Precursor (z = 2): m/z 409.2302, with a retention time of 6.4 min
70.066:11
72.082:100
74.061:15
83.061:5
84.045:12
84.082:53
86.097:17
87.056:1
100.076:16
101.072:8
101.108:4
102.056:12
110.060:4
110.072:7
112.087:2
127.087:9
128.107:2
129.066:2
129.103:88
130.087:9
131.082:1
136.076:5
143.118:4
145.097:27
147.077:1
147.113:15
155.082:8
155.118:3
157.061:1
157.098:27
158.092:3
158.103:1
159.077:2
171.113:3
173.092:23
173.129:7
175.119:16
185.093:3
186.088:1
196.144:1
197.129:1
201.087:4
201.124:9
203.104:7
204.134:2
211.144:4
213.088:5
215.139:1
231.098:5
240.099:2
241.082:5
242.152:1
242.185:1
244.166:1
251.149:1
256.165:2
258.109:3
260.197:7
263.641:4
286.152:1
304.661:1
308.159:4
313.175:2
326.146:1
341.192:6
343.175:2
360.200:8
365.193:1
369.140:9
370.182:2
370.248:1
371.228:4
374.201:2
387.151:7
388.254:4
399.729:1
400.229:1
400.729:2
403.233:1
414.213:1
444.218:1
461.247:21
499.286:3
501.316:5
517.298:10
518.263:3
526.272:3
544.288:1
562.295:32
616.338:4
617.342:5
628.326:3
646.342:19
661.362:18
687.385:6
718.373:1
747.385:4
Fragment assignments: y1 (175.119) | y3 (360.200) | y4 (461.247) | y5 (562.295) | y6 (661.362) | b2 (157.098) | b3 (256.165) | y1-17 (158.092) | y2-17 (286.152) | y3-17 (343.175) | y4-17 (444.218) | y5-18 (544.288) | a2 (129.103) | parent-18^2+ (400.229) | TG-28 internal (131.082) | TG internal (159.077) | VT-28 internal (173.129) | TT-18 internal (185.093) | GQ internal (186.088) | VT internal (201.124) | TT internal (203.104) | imm. V (72.082) | imm. T (74.061) | imm. Q-17 (84.045) | imm. Q (101.072) | imm. R-17 (112.087) | b2 13C (158.103)
What it could be:
1. GVVTTGQR, probability 0.98
PTMs: none
Chemical formula: C33H60N12O12
Precursor error: +0.6 ppm
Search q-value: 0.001
Protein match: Prostaglandin F2 receptor negative regulator (Ptgfrn, Q9WV91)
Location: 753-760
Residues whose order the peaks leave open: G1-V2, G6-Q7

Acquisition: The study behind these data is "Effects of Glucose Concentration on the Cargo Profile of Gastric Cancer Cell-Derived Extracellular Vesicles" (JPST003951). The sample is from Mus musculus. Proteins were digested with trypsin. The spectra were recorded on Q Exactive.